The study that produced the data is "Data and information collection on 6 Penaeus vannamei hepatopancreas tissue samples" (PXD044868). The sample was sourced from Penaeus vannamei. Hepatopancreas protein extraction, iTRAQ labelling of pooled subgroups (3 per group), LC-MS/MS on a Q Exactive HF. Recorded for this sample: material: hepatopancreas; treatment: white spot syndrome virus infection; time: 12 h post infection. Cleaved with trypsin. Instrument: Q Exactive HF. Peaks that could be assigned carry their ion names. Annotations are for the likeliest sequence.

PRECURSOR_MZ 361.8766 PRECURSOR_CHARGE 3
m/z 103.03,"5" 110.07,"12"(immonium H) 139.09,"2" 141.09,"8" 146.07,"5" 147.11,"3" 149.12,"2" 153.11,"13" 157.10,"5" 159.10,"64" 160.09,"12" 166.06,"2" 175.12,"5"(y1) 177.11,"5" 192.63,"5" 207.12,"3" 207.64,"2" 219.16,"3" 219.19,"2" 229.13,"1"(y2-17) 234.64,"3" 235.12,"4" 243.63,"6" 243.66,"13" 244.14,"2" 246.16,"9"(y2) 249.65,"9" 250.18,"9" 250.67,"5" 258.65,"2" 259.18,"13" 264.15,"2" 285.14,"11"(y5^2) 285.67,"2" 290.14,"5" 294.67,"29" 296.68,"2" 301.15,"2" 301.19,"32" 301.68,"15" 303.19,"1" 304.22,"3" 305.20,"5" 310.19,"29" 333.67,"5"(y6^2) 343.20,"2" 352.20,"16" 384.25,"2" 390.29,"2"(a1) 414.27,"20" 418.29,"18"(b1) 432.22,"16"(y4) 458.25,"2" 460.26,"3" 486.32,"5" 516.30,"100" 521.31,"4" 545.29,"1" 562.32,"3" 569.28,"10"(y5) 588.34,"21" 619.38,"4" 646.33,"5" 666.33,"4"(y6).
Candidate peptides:
1) (+304.21)-LPHGEAR	98%
Mods: an iTRAQ 8-plex tag on the N-terminus
Formula: C40[13C]7H78N15[15N]O13
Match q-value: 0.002
Neutral mass: 1082.608 Da
Specificity: one end was not made by the enzyme
Order not fixed by the main ion series: G4-E5